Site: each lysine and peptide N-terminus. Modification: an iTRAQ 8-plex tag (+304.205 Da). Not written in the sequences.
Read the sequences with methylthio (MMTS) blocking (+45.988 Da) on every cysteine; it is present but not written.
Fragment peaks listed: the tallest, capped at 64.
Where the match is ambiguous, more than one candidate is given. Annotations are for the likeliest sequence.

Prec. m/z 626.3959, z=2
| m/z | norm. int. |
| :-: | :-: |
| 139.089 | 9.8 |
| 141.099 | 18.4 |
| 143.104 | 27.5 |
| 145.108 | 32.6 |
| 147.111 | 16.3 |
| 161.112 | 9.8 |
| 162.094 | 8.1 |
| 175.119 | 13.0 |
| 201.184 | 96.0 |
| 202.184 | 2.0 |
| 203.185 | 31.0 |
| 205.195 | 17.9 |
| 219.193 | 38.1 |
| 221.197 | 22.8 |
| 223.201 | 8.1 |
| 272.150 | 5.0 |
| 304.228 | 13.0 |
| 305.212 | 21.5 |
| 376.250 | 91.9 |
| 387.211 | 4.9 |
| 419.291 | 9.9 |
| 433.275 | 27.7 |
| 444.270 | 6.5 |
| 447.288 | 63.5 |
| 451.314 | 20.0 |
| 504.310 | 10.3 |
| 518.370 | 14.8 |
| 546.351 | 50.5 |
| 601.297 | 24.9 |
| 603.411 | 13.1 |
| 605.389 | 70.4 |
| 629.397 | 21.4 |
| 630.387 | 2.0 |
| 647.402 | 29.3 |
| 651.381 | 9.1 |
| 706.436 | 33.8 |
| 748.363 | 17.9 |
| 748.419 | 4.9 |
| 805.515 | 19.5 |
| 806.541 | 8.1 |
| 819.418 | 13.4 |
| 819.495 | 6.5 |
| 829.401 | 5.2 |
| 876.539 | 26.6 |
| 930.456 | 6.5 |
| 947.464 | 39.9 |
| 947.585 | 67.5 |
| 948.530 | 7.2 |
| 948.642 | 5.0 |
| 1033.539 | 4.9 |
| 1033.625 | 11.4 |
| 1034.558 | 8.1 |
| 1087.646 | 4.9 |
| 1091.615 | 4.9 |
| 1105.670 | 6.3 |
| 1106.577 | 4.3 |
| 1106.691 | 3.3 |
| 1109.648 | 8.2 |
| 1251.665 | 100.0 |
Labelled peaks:
451.31  y1 +K
605.39  y3 +PG
706.44  y4 +T
805.52  y5 +V
876.54  y6 +A
376.25  b1 +A
447.29  b2 +A
546.35  b3 +V
647.40  b4 +T
629.40  b4-H2O
419.29  a2
518.37  a3
305.21  cleaved tag
Peptide: AAVTPGK
Match confidence: highly likely, 95%
Precursor error: -2.8 ppm | Bonds covered: 5 of 6 | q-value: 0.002 | Organism: Homo sapiens | Neutral mass: 1250.777 Da

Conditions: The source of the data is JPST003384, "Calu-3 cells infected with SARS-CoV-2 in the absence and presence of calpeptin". Sample species: Homo sapiens. Sample details: strain: Calu-3; material: cells. The enzyme used for digestion was trypsin. Measurements were performed with TripleTOF 5600 as the instrument.